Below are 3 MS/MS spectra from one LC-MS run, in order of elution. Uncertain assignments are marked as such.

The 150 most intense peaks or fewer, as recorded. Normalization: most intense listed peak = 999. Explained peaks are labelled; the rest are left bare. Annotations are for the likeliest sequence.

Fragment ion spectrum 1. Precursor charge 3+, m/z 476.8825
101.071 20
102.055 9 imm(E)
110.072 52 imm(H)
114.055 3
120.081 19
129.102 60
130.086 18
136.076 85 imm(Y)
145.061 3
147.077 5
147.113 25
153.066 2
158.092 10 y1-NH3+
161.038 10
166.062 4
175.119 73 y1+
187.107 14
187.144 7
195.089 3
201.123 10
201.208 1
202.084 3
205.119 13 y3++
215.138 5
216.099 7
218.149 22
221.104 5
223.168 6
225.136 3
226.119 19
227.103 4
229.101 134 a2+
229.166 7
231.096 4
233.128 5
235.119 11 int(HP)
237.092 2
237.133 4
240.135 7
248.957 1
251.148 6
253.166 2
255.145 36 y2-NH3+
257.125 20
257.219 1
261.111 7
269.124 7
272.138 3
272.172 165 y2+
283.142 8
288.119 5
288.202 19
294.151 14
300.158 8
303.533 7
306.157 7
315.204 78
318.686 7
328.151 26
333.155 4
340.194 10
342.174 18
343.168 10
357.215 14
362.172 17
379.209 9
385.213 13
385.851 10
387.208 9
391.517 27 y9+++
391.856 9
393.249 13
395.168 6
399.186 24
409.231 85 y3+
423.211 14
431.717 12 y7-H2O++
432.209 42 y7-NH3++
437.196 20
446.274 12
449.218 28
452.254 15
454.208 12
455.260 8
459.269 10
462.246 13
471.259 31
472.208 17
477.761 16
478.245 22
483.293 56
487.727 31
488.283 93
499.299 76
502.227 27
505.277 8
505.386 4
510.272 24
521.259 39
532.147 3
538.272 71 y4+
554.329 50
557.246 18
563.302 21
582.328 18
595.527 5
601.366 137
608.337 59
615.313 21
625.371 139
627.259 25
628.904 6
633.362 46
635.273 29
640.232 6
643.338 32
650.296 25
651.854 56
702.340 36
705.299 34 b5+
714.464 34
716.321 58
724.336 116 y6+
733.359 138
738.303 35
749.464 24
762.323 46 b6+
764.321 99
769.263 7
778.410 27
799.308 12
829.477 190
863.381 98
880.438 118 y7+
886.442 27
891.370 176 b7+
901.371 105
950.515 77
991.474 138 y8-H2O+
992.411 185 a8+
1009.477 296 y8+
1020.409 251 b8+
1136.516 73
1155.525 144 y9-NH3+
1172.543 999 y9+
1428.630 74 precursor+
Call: C(pyrocam)LYERGEEHPR 75%

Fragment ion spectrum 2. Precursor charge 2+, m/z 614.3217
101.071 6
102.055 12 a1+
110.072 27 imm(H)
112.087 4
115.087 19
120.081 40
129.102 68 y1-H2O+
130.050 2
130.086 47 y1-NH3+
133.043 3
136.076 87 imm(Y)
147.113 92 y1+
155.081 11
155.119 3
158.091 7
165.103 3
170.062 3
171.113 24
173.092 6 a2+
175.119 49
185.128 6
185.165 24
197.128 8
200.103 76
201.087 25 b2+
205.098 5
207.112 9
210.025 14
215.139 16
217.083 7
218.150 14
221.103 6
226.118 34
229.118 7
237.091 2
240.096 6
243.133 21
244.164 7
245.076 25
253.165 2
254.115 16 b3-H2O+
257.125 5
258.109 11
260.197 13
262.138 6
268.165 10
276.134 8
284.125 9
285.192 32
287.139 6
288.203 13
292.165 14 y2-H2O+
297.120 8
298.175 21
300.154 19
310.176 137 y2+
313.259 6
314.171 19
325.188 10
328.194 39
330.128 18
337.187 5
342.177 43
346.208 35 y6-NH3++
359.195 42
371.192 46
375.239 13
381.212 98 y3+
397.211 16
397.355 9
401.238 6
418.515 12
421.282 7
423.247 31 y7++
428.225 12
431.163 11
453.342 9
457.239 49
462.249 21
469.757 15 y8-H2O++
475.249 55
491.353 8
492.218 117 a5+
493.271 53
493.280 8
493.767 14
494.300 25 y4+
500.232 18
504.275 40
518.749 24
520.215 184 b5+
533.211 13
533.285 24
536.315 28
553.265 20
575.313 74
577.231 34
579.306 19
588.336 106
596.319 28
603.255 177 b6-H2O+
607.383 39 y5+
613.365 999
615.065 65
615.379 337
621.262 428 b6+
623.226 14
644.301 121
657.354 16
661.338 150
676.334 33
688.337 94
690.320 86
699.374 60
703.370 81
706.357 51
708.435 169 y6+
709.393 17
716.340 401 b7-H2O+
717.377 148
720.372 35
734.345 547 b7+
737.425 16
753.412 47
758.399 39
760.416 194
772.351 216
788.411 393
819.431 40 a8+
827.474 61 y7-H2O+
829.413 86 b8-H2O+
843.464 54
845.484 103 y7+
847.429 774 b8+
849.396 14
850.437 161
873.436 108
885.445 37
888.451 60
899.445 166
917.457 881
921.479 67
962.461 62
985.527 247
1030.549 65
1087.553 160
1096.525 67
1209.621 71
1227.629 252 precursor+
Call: EAAE(-h2o)HTLLAYK 80%; or E(-h2o)AAEHTLLAYK 5%
These differ only in where the modification sits.

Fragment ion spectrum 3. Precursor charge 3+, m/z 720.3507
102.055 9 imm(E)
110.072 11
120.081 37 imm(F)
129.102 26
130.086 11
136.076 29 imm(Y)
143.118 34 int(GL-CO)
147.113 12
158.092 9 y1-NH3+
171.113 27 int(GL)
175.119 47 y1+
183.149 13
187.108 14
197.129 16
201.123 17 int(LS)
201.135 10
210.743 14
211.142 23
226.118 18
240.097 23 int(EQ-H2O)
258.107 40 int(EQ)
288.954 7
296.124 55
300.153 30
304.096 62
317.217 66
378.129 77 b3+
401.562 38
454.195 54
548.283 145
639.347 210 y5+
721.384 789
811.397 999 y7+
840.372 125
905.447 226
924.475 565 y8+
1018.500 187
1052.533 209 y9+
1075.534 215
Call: FDDVGLSATAEQLGDTYTVR isolated at M+1 90%
Chemical formula: C93H144N24O35
Calculated monoisotopic mass: 2157.0226 Da
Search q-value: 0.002

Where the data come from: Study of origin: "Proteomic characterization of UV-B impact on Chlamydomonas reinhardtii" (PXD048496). The sample derives from Chlamydomonas reinhardtii. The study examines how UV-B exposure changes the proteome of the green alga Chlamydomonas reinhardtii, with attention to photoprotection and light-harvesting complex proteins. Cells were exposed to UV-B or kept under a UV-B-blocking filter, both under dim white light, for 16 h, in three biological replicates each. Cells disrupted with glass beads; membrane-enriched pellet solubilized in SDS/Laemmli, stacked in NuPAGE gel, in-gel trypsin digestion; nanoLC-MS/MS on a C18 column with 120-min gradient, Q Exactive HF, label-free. The sample: material: cells, membrane-enriched pellet; treatment: control (UV-B blocked); time: 16 h; medium: High Salt Medium. Protease used: trypsin. Spectrometer: Q Exactive HF.